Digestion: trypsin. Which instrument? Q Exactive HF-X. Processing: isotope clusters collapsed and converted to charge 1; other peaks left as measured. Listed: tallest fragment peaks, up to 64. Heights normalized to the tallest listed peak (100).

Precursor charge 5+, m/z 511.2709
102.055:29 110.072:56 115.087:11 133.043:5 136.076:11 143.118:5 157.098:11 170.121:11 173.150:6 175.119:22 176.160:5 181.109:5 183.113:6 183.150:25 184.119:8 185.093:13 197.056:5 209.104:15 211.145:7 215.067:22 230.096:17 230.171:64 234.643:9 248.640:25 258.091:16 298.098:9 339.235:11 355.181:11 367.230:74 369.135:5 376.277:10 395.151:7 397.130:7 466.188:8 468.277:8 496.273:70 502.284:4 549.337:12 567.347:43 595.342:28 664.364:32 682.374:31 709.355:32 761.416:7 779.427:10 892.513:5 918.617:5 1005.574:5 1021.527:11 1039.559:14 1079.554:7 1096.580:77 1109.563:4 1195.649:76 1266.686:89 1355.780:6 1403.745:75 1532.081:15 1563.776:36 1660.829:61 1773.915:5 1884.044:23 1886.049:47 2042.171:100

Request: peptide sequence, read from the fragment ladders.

Converting the precursor at m/z 511.2709 (5+) to neutral mass gives 2551.318 Da.

y series from the C-terminal end, starting value H2O + H+ (19.018):
y1 175.119: +156.101 = R
y ion 1039.559: +864.440 = an unassigned stretch
y ion 1096.580: +57.021 = G
y ion 1195.649: +99.069 = V
y ion 1266.686: +71.037 = A
y ion 1403.745: +137.059 = H
y ion 1563.776: +160.031 = C(+57.02)
y ion 1660.829: +97.053 = P
Intact peptide (MH+) less the final y ion: 891.50 = an unassigned stretch

b-ion ladder, read starting at the N-terminus, from a single proton (1.007):
b1 367.230: +366.223 = H with the terminal +229.16
b2 496.273: +129.043 = E
b3 595.342: +99.069 = V
b4 682.374: +87.032 = S
b5 779.427: +97.053 = P
b6 892.513: +113.086 = L/I
b ion 1773.915: +881.402 = an unassigned stretch

Given the precursor mass, the b ion at 1773.915 and the y ion at 1039.559 break bonds that are 260.14 apart: maybe F + L/I; order not shown
Given the precursor mass, the b ion at 1773.915 and the y ion at 175.119 break bonds that are 604.30 apart: an unassigned stretch

The steps fix (tmt)-HEVSPLPC(cam)HAVG<260.14><604.30>R, where a mass stands for residues that they leave open. Each L may be isoleucine.

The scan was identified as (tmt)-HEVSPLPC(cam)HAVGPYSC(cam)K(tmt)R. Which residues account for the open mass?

260.14: PY, 260.116 by calculation
604.30: SC(cam)K(tmt), 604.321 by calculation
The peptide's calculated mass is 2551.319 Da.

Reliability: 99%
What each peak is: 102.055: imm E; 110.072: imm H; 133.043: imm C(cam); 136.076: imm Y; 157.098: internal VG; 175.119: y1; 181.109: internal HA-CO; 183.150: internal PL-CO; 184.119: b1²⁺; 185.093: internal SP; 209.104: internal HA; 211.145: internal PL; 230.096: internal PC(cam)-CO; 230.171: intact tag; 248.640: b2²⁺; 258.091: internal PC(cam); 298.098: internal C(cam)H; 339.235: a1; 367.230: b1; 369.135: internal C(cam)HA; 395.151: internal PC(cam)H; 466.188: internal PC(cam)HA; 468.277: a2; 496.273: b2; 567.347: a3; 595.342: b3; 664.364: b4-H2O; 682.374: b4; 761.416: b5-H2O; 779.427: b5; 892.513: b6; 1039.559: y6; 1079.554: y7-NH3; 1096.580: y7; 1195.649: y8; 1266.686: y9; 1403.745: y10; 1563.776: y11; 1660.829: y12; 1773.915: b14